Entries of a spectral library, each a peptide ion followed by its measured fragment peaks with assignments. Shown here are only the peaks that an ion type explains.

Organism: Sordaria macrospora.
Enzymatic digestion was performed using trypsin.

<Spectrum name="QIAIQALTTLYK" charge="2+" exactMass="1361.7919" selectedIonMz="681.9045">
<mz_values>101.069 129.102 130.086 136.076 147.112 157.134 185.129 187.144 197.128 214.155 215.138 224.139 225.123 242.150 295.177 296.159 310.176 313.187 384.223 408.258 409.243 423.258 426.271 460.263 524.310 607.356 608.339 672.898 809.477 919.525 920.509 922.531 937.535 1050.619 1121.658</mz_values>
<intensity_values>13 28 12 41 28 18 8 8 37 100 5 26 9 41 31 18 35 47 9 10 12 12 7 12 22 10 9 58 66 10 41 5 75 38 96</intensity_values>
<annotation>"a1" "y1-H2O" "y1-NH3" "Imm-Y" "y1" "internal IA-CO" "internal IA" "internal LT-CO" "internal LT-H2O" "a2" "internal LT" "b2-H2O" "b2-NH3" "b2" "b3-H2O" "b3-NH3" "y2" "b3" "internal AIQA" "b4-H2O" "b4-NH3" "y3" "b4" "y8-H2O^2+" "y4" "b6-H2O" "b6-NH3" "prec-H2O^2+" "y7" "y8-H2O" "y8-NH3" "b9-H2O" "y8" "y9" "y10"</annotation>
</Spectrum>
Certainty: 99%

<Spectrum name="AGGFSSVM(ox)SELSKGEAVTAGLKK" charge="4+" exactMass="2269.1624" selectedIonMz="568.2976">
<mz_values>186.088 275.208 305.161 333.156 445.314 516.352 617.400 716.468 787.504 824.433 973.570 1101.672 1188.704 1301.791 1517.857 1664.894 1763.953</mz_values>
<intensity_values>29 27 47 22 32 35 75 17 21 9 62 13 10 36 88 100 26</intensity_values>
<annotation>"b3" "y2" "a4" "b4" "y4" "y5" "y6" "y7" "y8" "y16-NH3^2+" "y10" "y11" "y12" "y13" "y15" "y16" "y17"</annotation>
</Spectrum>
Certainty: 99%

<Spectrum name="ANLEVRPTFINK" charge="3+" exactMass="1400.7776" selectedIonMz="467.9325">
<mz_values>120.081 129.102 130.086 147.113 158.092 169.061 186.087 200.138 228.134 244.129 256.176 261.156 282.144 299.170 346.176 374.240 385.220 438.257 608.856 665.878 719.406 974.577 1085.610 1103.610 1313.710</mz_values>
<intensity_values>12 60 19 29 8 37 65 8 7 22 8 47 6 3 4 8 3 7 34 12 13 100 18 51 19</intensity_values>
<annotation>"Imm-F" "y1-H2O" "y1-NH3" "y1" "a2" "b2-NH3" "b2" "internal NL-CO" "internal NL" "y2-NH3" "internal VR" "y2" "b3-NH3" "b3" "internal PTF" "y3" "internal EVR" "y7^2+" "y10^2+" "y11^2+" "y6" "y8" "y9-H2O" "y9" "y11-NH3"</annotation>
</Spectrum>
Certainty: 99%

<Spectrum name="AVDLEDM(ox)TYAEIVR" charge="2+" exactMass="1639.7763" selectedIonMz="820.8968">
<mz_values>136.076 143.118 171.113 175.119 201.087 201.123 215.102 215.138 229.118 243.134 257.161 263.069 274.187 286.140 328.187 340.149 358.160 371.229 387.271 399.224 473.187 500.271 516.315 528.267 587.351 643.289 750.414 833.454 851.463 873.359 934.500 998.497 1049.527 1095.518 1113.524 1178.572 1224.561 1242.565 1291.648 1355.643 1406.681 1470.672</mz_values>
<intensity_values>2 45 33 21 2 33 5 5 21 6 2 2 16 100 3 2 15 15 23 10 6 2 23 4 42 3 50 10 59 2 32 32 83 8 83 64 13 65 13 14 23 25</intensity_values>
<annotation>"Imm-Y" "a2" "b2" "y1" "internal AE" "internal DL-CO" "internal VD" "internal LE-CO" "internal DL" "internal LE" "y2-NH3" "internal DM(ox)" "y2" "b3" "internal VDL" "internal DLE-H2O" "internal DLE" "a4" "y3" "b4" "internal DLED" "a5" "y4" "b5" "y5" "b6" "y6" "y7-H2O" "y7" "b8-H2O" "y8-CH4SO" "y8" "y9-CH4SO" "y9-H2O" "y9" "y10-CH4SO" "y10-H2O" "y10" "y11-CH4SO" "y11" "y12-CH4SO" "y12"</annotation>
</Spectrum>
Certainty: 99%

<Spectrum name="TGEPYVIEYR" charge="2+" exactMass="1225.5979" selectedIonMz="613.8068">
<mz_values>86.097 102.055 131.082 136.075 141.066 159.076 175.119 187.071 209.091 227.102 233.128 260.124 261.123 270.109 288.119 321.157 338.181 360.192 467.225 470.250 473.279 580.309 602.317 679.376 842.439 922.467 939.491 1125.549</mz_values>
<intensity_values>1 19 9 8 2 43 6 9 1 3 32 2 29 4 15 3 25 12 14 27 2 46 1 61 40 2 100 2</intensity_values>
<annotation>"Imm-L/I" "Imm-E" "a2" "Imm-Y" "b2-H2O" "b2" "y1" "internal GE" "internal EP-H2O" "internal EP" "internal PY-CO" "a3" "internal PY" "b3-H2O" "b3" "y2-NH3" "y2" "internal PYV" "y3" "y7^2+" "internal PYVI" "y4" "internal PYVIE" "y5" "y6" "y7-NH3" "y7" "y9"</annotation>
</Spectrum>
Certainty: 99%